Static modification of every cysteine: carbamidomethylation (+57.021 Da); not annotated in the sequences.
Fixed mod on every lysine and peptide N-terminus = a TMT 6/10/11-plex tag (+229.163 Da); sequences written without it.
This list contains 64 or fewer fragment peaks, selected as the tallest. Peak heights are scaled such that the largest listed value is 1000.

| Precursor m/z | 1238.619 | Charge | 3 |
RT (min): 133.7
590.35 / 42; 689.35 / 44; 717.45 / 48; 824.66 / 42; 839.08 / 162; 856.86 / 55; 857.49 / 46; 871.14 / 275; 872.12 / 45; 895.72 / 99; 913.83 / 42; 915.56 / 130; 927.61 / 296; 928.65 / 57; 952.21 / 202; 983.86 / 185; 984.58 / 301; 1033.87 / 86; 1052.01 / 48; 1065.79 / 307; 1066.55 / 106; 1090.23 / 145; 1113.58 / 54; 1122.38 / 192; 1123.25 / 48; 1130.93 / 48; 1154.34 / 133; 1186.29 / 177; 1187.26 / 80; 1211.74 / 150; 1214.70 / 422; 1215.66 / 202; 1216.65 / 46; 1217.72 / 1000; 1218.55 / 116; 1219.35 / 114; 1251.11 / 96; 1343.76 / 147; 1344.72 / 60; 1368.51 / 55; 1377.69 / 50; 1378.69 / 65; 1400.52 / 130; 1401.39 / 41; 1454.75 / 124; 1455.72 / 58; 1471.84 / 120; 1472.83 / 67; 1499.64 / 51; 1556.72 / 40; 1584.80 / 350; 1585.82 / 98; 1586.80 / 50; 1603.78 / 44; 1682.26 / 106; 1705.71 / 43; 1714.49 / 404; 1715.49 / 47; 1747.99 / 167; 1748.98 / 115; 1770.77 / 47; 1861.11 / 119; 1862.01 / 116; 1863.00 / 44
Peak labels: b_3 at 590.35; y_6 at 717.45; b_13(2+) at 871.14; y_8 at 915.56; b_14(2+) at 927.61; b_15(2+) at 983.86; b_16(2+) at 1065.79; b_17(2+) at 1122.38; b_18(2+) at 1186.29; y_11 at 1214.70; y_11+i at 1215.66; b_9 at 1217.72; b_9+i at 1218.55; b_19(2+) at 1251.11; y_12 at 1343.76; y_12+i at 1344.72; b_10 at 1377.69; b_22(2+) at 1400.52; y_13-NH3 at 1454.75; y_13-NH3+i at 1455.72; y_13 at 1471.84; y_13+i at 1472.83; y_14 at 1584.80; b_12 at 1603.78; y_15 at 1747.99; y_15+i at 1748.98; y_16 at 1861.11; y_16+i at 1862.01
Shortlist:
1) NM[Oxidation]VVNQAQSCPEHIIYIQEPSDVVNSLDLR: 99%
Modified residues: oxidation on M2
Formula: C156[13C]4H258N43[15N]O53S2
Calculated monoisotopic mass: 3712.8392 Da
Protein: Integrin alpha-2 (ITGA2, P17301)
Residues: 728-757
Taxon: Homo sapiens
Neutral mass: 3712.835 Da

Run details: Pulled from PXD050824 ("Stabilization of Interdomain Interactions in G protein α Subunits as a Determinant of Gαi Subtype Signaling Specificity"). Sample source (organism): Homo sapiens. The digestion used trypsin. The fragmentation method was CID, and the measurements were made on Orbitrap Fusion. Expect fragment mass errors of up to 0.5 m/z.